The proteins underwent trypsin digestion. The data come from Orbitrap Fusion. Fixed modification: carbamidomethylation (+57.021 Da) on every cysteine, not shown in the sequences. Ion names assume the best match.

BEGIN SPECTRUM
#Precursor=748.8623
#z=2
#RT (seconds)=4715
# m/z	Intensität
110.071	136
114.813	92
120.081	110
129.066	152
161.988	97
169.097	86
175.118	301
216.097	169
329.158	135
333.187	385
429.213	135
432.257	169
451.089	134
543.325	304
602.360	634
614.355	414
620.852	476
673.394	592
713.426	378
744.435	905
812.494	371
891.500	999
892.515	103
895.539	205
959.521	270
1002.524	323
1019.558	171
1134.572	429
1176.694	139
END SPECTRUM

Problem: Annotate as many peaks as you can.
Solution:
m/z 120.081: immonium F
m/z 129.066: internal AG
m/z 175.118: y1
m/z 216.097: b2
m/z 333.187: y3
m/z 432.257: y4
m/z 602.360: y6
m/z 673.394: y7
m/z 744.435: y8
m/z 891.500: y9
m/z 1002.524: y10-NH3
m/z 1019.558: y10

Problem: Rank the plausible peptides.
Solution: TNM[Oxidation]DQFAAGLVGTR
Match probability: 0.99

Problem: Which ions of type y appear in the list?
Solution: y1, y3, y4, y6, y7, y8, y9 and y10.